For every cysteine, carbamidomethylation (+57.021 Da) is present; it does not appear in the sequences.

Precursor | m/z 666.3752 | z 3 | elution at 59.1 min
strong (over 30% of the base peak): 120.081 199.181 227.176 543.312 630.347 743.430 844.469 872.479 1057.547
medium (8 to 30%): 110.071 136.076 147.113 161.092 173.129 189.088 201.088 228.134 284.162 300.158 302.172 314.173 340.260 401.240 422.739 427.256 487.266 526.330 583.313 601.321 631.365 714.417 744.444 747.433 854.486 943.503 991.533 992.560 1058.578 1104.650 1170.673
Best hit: TSIVAELLLNAELSPDAIK (0.99)
Formula: C89H153N21O30 | Precursor mass error: -2.7 ppm | Intensity explained: 45% | Backbone bonds with an ion: 12 of 18 | Stretches of unproven order: T1-S2, A5-E6, P15-I18
Assigned peaks:
ion	m/z
y_1	147.113
a_2	161.092
b_2	189.088
b_3-18	284.162
VAE internal	300.158
b_3	302.172
AEL internal	314.173
LLL internal	340.260
b_4	401.240
AELL internal	427.256
y_5	543.312
b_6-18	583.313
b_6	601.321
y_6	630.347
b_7	714.417
y_7	743.430
y_8	872.479
y_9	943.503
y_10	1057.547

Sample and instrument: Sample from Homo sapiens. For these spectra the fragmentation method was HCD.